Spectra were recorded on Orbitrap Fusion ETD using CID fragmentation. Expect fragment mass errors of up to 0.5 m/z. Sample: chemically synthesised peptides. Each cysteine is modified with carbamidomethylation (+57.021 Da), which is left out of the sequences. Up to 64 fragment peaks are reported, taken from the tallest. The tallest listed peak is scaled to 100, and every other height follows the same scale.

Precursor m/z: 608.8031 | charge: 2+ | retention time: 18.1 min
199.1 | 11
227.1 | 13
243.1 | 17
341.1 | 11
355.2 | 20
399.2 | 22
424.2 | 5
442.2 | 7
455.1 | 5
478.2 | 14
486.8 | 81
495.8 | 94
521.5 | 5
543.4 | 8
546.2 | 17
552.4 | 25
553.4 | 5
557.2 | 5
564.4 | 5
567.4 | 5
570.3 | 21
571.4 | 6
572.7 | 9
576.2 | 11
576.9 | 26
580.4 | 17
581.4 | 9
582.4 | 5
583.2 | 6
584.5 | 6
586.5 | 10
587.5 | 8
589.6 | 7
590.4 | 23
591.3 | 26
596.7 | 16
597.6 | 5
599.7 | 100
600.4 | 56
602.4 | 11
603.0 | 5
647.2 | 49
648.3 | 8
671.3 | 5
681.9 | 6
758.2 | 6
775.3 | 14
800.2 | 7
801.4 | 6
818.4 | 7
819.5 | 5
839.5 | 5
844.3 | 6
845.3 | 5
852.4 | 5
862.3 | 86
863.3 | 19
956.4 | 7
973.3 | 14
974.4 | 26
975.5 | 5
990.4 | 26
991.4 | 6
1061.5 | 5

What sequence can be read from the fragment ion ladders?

Precursor (2+) at m/z 608.8031: neutral mass 1215.592 Da.

y series, reading in from the C-terminus, initial value water plus a proton (19.018):
y2 243.1: +224.1 = maybe H + S; order not shown
y(n) 399.2: +156.1 = maybe R, or G + V; order not shown
y(n) 546.2: +147.0 = perhaps F, or M(+15.99)
y(n) 647.2: +101.0 = T
y(n) 775.3: +128.1 = K/Q
y(n) 862.3: +87.0 = S
y(n) 990.4: +128.1 = K/Q
Step from the final y ion to the whole peptide (MH+): 226.2 = maybe E + P, or L/I + L/I; order not shown

From the N-terminus, the b series, with one proton (1.007) as its origin:
b2 227.1: +226.1 = maybe E + P, or L/I + L/I; order not shown
b3 355.2: +128.1 = K/Q
b4 442.2: +87.0 = S
b5 570.3: +128.1 = K/Q
b6 671.3: +101.0 = T
b7 818.4: +147.1 = perhaps F, or M(+15.99)
b(n) 974.4: +156.0 = maybe R, or G + V; order not shown
b(n) 1061.5: +87.1 = S
Subtract the last b ion from the whole peptide (MH+, less water): 137.1 = H

What the steps support is (226.1 Da)(K/Q)S(K/Q)T(147.1 Da)(156.0 Da)SH; they leave the rest open.

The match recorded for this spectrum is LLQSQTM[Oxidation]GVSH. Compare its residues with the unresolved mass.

LL weighs 226.168, for the gap of 226.1.
M[Oxidation] weighs 147.035, for the gap of 147.1.
GV weighs 156.090, for the gap of 156.0.
Peptide mass: 1215.592 Da (calculated).

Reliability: confident, 99%
Fragment assignments:
m/z 243.1: y2
m/z 399.2: y4
m/z 546.2: y5
m/z 647.2: y6
m/z 775.3: y7
m/z 862.3: y8
m/z 990.4: y9
m/z 495.8: y9²⁺
m/z 227.1: b2
m/z 355.2: b3
m/z 442.2: b4
m/z 570.3: b5
m/z 671.3: b6
m/z 818.4: b7
m/z 974.4: b9
m/z 1061.5: b10
m/z 758.2: y7-NH3
m/z 844.3: y8-H2O
m/z 973.3: y9-NH3
m/z 486.8: y9-H2O²⁺
m/z 424.2: b4-H2O
m/z 956.4: b9-H2O
m/z 199.1: a2
m/z 552.4: y10²⁺ or b5-H2O
m/z 599.7: precursor-H2O²⁺
m/z 571.4: b5 isotope
m/z 648.3: y6 isotope
m/z 863.3: y8 isotope
m/z 975.5: b9 isotope
m/z 991.4: y9 isotope